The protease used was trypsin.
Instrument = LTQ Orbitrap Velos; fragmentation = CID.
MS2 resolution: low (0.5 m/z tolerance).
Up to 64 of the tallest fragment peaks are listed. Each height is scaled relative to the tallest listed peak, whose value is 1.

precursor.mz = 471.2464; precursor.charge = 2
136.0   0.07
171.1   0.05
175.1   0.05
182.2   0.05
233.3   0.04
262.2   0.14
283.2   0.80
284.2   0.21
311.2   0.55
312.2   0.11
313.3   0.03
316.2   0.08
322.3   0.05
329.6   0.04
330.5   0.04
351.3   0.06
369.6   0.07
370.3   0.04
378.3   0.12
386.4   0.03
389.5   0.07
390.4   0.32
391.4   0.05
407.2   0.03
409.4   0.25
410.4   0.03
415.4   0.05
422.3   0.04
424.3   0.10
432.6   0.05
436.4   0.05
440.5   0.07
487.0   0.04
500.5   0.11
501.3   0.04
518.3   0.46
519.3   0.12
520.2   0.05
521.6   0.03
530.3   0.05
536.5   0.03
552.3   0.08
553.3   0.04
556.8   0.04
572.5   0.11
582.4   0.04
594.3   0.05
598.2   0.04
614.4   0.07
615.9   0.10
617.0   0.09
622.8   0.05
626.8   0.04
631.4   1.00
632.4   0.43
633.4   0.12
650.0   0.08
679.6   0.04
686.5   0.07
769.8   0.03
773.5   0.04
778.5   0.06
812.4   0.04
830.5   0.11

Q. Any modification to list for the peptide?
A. None to report.

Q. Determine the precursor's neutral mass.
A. 940.478 Da [(m/z − 1.00728) × 2].

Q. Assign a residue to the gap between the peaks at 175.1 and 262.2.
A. Difference 87.1, in line with serine (S) (residue mass 87.0).

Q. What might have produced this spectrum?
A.
  YFLQQSR (99%)

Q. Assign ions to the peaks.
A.
y1 175.1
y2 262.2
a2 283.2
b2 311.2
y5++ 316.2
y3 390.4
y3 isotope 391.4
b3 424.3
y4 518.3
y4 isotope 519.3
b4 552.3
y5-NH3 614.4
y5 631.4
y5 isotope 632.4
y6 778.5

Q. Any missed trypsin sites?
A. Missed cleavages: none.